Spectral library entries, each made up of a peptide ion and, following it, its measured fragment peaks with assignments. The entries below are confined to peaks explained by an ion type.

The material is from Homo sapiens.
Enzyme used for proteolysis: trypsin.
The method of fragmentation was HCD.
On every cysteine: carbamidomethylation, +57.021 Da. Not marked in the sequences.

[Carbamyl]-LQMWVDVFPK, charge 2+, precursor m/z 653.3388
101.071 65.6 = immonium Q
104.053 18.0 = immonium M
120.081 39.2 = immonium F
129.103 80.0 = a1
130.087 9.3 = y1-NH3
147.113 21.9 = y1
157.097 53.3 = b1
159.092 27.9 = immonium W
226.155 16.9 = y2-H2O
244.166 100.0 = y2
257.161 7.0 = a2
268.130 10.0 = b2-NH3
285.156 84.8 = b2
290.133 6.6 = internal MW-CO
314.172 8.8 = internal VDV
318.128 9.5 = internal MW
362.171 6.4 = internal DVF
391.235 45.4 = y3
401.183 14.3 = internal WVD
416.196 26.2 = b3
417.194 8.0 = internal MWV
490.304 16.3 = y4
500.252 7.4 = internal WVDV
532.223 8.8 = internal MWVD
566.287 9.6 = y9-H2O(2+)
602.278 7.7 = b4
605.330 20.5 = y5
704.399 34.3 = y6
890.479 35.7 = y7
1021.521 31.3 = y8
Reliability: secure

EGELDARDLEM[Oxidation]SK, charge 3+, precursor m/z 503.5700
129.103 43.4 = y1-H2O
130.087 10.7 = y1-NH3
147.113 18.9 = y1
169.061 32.2 = b2-H2O
187.072 9.7 = b2
216.135 14.8 = y2-H2O
234.146 21.2 = y2
298.104 31.8 = b3-H2O
317.183 19.0 = y3-CH4SO
343.173 16.3 = internal DAR
381.181 10.8 = y3
446.226 3.9 = y4-CH4SO
447.722 10.2 = y7(2+)
451.241 90.1 = y8-CH4SO(2+)
458.200 10.0 = internal DARD
474.238 4.4 = y8-H2O(2+)
483.241 100.0 = y8(2+)
492.213 5.0 = y4-H2O
508.756 70.8 = y9-CH4SO(2+)
510.223 8.2 = y4
531.749 12.9 = y9-H2O(2+)
540.753 75.1 = y9(2+)
559.310 5.5 = y5-CH4SO
565.297 17.0 = y10-CH4SO(2+)
597.300 27.7 = y10(2+)
674.341 5.4 = y6-CH4SO
Reliability: secure

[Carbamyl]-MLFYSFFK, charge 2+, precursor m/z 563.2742
120.080 60.2 = immonium F
129.102 22.6 = y1-H2O
130.086 10.6 = y1-NH3
136.075 16.7 = immonium Y
147.058 8.4 = a1
147.112 18.7 = y1
207.112 10.0 = internal SF-CO
233.164 5.5 = internal LF-CO
235.107 8.6 = internal SF
251.102 4.5 = internal YS
260.142 100.0 = a2
261.159 4.4 = internal LF
267.148 5.7 = internal FF-CO
276.170 2.9 = y2-H2O
283.143 15.1 = internal FY-CO
288.136 14.1 = b2
294.180 24.7 = y2
295.144 1.9 = internal FF
311.138 12.5 = internal FY
380.159 17.6 = internal FYS-H2O
398.170 12.7 = internal FYS
435.204 3.7 = b3
441.248 7.0 = y3
528.280 9.8 = y4
691.347 3.4 = y5
838.404 2.4 = y6
Reliability: secure